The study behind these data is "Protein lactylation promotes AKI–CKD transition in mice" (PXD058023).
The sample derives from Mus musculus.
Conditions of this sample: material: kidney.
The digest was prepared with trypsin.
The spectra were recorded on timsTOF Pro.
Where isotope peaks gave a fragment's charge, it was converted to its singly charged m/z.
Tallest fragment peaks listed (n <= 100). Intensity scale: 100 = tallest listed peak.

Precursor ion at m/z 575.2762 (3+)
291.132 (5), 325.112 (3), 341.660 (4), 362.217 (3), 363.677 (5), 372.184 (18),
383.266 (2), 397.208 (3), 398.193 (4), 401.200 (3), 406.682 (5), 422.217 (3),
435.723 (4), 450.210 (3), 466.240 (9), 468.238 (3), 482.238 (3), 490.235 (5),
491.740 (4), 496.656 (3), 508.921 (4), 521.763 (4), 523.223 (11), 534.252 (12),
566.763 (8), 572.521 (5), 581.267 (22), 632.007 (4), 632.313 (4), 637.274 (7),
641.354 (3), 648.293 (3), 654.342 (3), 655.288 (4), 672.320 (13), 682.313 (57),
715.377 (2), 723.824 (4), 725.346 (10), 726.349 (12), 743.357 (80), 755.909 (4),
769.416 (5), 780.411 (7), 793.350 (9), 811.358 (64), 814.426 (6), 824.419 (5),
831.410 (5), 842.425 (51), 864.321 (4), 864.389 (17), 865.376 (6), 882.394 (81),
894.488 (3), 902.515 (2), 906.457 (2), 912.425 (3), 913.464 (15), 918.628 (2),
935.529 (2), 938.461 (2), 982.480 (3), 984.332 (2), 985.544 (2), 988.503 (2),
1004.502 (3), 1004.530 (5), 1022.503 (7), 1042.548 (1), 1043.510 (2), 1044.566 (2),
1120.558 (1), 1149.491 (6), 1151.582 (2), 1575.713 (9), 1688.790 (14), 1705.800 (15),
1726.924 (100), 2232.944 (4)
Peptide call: QAK[+86.0368]EEAVAETDQYR 0.70; or other 0.30
What each peak is: y5^2+ at 341.660; b6^2+ at 372.184; b3-NH3 at 397.208; int(VAET) at 401.200; y3 at 466.240; y4 at 581.267; b5-NH3 at 655.288; b5 at 672.320; y5 at 682.313; b6-H2O at 725.346; b6 at 743.357; y6-H2O at 793.350; y6 at 811.358; a7 at 814.426; b7-H2O at 824.419; b7 at 842.425; y7-H2O at 864.389; y7-NH3 at 865.376; y7 at 882.394; b8 at 913.464